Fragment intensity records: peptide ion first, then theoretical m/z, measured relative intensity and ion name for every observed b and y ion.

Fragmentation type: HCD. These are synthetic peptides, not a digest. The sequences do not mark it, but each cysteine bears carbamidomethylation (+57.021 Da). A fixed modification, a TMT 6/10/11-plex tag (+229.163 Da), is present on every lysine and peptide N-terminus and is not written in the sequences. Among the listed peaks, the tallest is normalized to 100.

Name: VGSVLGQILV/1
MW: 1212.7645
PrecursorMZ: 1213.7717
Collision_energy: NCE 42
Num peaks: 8
231.170 1 y2
329.239 28 b1
386.260 30 b2
473.292 100 b3
572.361 41 b4
685.445 21 b5
742.466 21 b6
870.525 14 b7

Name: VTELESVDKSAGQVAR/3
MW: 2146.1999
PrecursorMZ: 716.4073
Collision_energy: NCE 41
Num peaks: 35
175.119 100 y1
246.156 18 y2
329.239 73 b1
345.224 7 y3
430.286 30 b2
473.283 5 y4
523.319 95 y8^2+
530.305 20 y5
559.329 97 b3
580.833 7 y9^2+
601.342 22 y6
630.367 8 y10^2+
672.413 48 b4
673.883 20 y11^2+
688.374 32 y7
730.424 14 b9^2+
738.404 8 y12^2+
773.940 12 b10^2+
794.946 12 y13^2+
801.456 56 b5
809.459 8 b11^2+
837.969 19 b12^2+
859.468 5 y14^2+
888.488 70 b6
901.999 22 b13^2+
909.992 22 y15^2+
987.051 16 b15^2+
987.556 21 b7
1045.632 21 y8
1102.583 35 b8
1160.658 13 y9
1259.727 4 y10
1346.759 11 y11
1475.802 9 y12
1588.886 4 y13

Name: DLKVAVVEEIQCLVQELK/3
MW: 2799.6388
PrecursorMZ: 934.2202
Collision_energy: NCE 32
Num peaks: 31
345.197 9 b1
376.276 100 y1
457.807 13 b4^2+
489.360 52 y2
493.326 26 b5^2+
542.860 39 b6^2+
592.394 52 b7^2+
618.402 39 y3
656.916 65 b8^2+
721.437 100 b9^2+
746.461 87 y4
777.979 78 b10^2+
842.008 65 b11^2+
845.529 70 y5
908.508 17 y13^2+
914.608 13 b4
922.024 70 b12^2+
958.613 30 y6
978.566 70 b13^2+
985.645 9 b5
1028.100 57 b14^2+
1084.713 9 b6
1092.129 26 b15^2+
1118.644 39 y7
1156.650 39 b16^2+
1213.193 17 b17^2+
1228.732 13 y17^2+
1246.703 39 y8
1312.824 13 b8
1359.787 17 y9
1554.951 9 b10

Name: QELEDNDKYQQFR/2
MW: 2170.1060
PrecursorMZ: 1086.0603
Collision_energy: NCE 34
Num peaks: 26
175.119 33 y1
322.187 17 y2
358.229 58 b1
450.246 14 y3
487.271 74 b2
549.817 43 y6^2+
578.305 21 y4
600.355 29 b3
607.330 8 y7^2+
664.351 62 y8^2+
721.865 22 y9^2+
729.398 39 b4
741.368 18 y5
786.386 8 y10^2+
842.928 24 y11^2+
844.425 82 b5
861.441 10 b10^2+
907.450 15 y12^2+
925.470 23 b11^2+
958.468 9 b6
999.004 20 b12^2+
1073.495 86 b7
1098.626 100 y6
1213.653 9 y7
1327.696 35 y8
1442.723 9 y9

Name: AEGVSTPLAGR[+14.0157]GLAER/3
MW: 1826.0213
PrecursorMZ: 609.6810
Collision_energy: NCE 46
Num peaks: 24
175.119 100 y1
301.207 28 b1
304.162 6 y2
375.199 7 y3
386.725 1 y7^2+
422.243 3 y8^2+
430.250 30 b2
487.271 83 b3
488.283 17 y4
527.312 8 y10^2+
545.304 25 y5
577.836 1 y11^2+
586.340 42 b4
621.352 3 y12^2+
670.380 2 b12^2+
670.886 1 y13^2+
673.372 28 b5
699.397 6 y14^2+
763.918 1 y15^2+
774.419 14 b6
826.962 1 b15^2+
984.556 1 b8
1053.616 1 y10
1241.696 2 y12

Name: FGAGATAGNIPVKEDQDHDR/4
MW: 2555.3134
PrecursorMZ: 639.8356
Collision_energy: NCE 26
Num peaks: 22
175.119 1 y1
427.205 2 y3
489.918 17 y10^3+
505.297 1 b3
527.612 2 y11^3+
562.319 3 b4
584.634 4 y13^3+
608.313 3 y14^3+
633.356 10 b5
636.312 6 y8^2+
641.996 3 y15^3+
670.290 1 y5
685.847 2 y9^2+
734.373 100 y10^2+
790.915 4 y11^2+
805.441 2 b7
847.937 6 y12^2+
862.462 3 b8
876.447 14 y13^2+
911.966 5 y14^2+
976.505 10 b9
1089.589 2 b10

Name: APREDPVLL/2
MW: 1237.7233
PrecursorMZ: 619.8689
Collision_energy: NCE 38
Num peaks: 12
132.102 1 y1
245.186 4 y2
301.207 4 b1
342.206 2 b4^2+
399.719 100 b5^2+
441.307 2 y4
448.245 3 b6^2+
497.780 10 b7^2+
554.322 8 b8^2+
798.431 6 b5
938.531 2 y8
994.552 3 b7

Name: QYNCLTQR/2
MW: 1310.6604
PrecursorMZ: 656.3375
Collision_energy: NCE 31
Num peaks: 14
175.119 91 y1
303.178 13 y2
358.229 84 b1
404.225 11 y3
517.309 11 y4
521.292 29 b2
635.335 58 b3
677.340 17 y5
791.383 37 y6
795.366 66 b4
908.450 75 b5
954.446 100 y7
1009.497 59 b6
1137.556 45 b7

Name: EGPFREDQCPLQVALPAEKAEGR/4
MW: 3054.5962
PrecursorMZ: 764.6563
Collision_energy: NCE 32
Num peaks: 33
175.119 7 y1
232.140 30 y2
359.213 7 b1
395.243 11 y5^2+
408.732 4 b5^2+
530.767 100 b7^2+
543.809 41 y8^2+
594.796 11 b8^2+
600.351 11 y9^2+
635.869 19 y10^2+
660.355 4 b4
674.811 37 b9^2+
685.404 15 y11^2+
723.338 4 b10^2+
747.390 4 y18^3+
749.433 19 y12^2+
779.880 30 b11^2+
799.423 4 y19^3+
805.975 7 y13^2+
843.909 52 b12^2+
854.501 33 y14^2+
893.443 26 b13^2+
899.804 15 y22^3+
928.962 41 b14^2+
934.517 7 y15^2+
942.162 30 b21^3+
961.169 11 b22^3+
985.504 19 b15^2+
989.558 7 y7
998.546 30 y16^2+
1086.610 41 y8
1199.695 7 y9
1270.732 7 y10

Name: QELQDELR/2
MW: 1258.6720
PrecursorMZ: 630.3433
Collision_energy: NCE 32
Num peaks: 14
175.119 49 y1
288.203 100 y2
358.229 23 b1
417.246 73 y3
487.271 31 b2
532.273 4 y4
600.355 22 b3
660.331 6 y5
728.414 20 b4
773.415 19 y6
843.441 90 b5
902.458 19 y7
972.484 77 b6
1085.568 19 b7

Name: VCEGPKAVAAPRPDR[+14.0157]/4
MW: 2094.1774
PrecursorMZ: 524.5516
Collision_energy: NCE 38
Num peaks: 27
189.135 100 y1
304.162 2 y2
327.688 13 y5^2+
329.239 24 b1
363.206 5 y6^2+
398.725 5 y7^2+
401.214 34 y3
448.259 6 y8^2+
474.291 20 y11^3+
483.778 10 y9^2+
489.269 20 b2
493.298 100 y12^3+
536.312 13 y13^3+
565.326 57 b6^2+
565.664 13 b12^3+
589.656 73 y14^3+
600.844 56 b7^2+
618.312 31 b3
636.357 60 b14^3+
650.378 30 b8^2+
675.333 24 b4
685.897 42 b9^2+
721.416 21 b10^2+
725.405 3 y6
739.444 2 y12^2+
796.442 4 y7
883.980 9 y14^2+

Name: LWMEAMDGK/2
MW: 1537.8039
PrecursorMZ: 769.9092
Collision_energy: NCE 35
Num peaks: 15
343.254 76 b1
376.276 20 y1
433.297 100 y2
529.334 30 b2
548.324 18 y3
660.374 17 b3
679.365 12 y4
750.402 21 y5
789.417 22 b4
860.454 12 b5
879.444 13 y6
991.494 4 b6
1010.485 12 y7
1106.521 17 b7
1196.564 15 y8

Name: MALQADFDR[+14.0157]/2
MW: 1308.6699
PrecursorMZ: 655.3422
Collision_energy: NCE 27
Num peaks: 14
189.135 100 y1
361.211 24 b1
432.248 20 b2
451.230 97 y3
545.332 15 b3
637.294 9 y5
673.390 20 b4
744.428 11 b5
765.353 14 y6
859.455 75 b6
878.437 12 y7
949.474 20 y8
1006.523 8 b7
1121.550 56 b8

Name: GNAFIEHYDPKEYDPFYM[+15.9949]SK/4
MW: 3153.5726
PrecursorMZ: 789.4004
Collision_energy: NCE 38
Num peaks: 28
287.192 3 b1
376.276 39 y1
387.207 6 y4^2+
401.235 7 b2
463.308 51 y2
472.272 33 b3
499.766 56 b7^2+
509.267 9 y6^2+
577.647 6 b11^3+
581.298 13 b8^2+
610.343 23 y3
619.340 70 b4
620.661 14 b12^3+
638.812 45 b9^2+
675.016 6 b13^3+
713.358 66 b14^3+
732.424 44 b5
745.709 7 b15^3+
765.378 4 y14^3+
773.406 19 y4
794.732 10 b16^3+
861.467 100 b6
939.989 16 y11^2+
997.503 5 y12^2+
998.526 14 b7
1017.528 16 y6
1069.533 21 b14^2+
1276.616 11 b9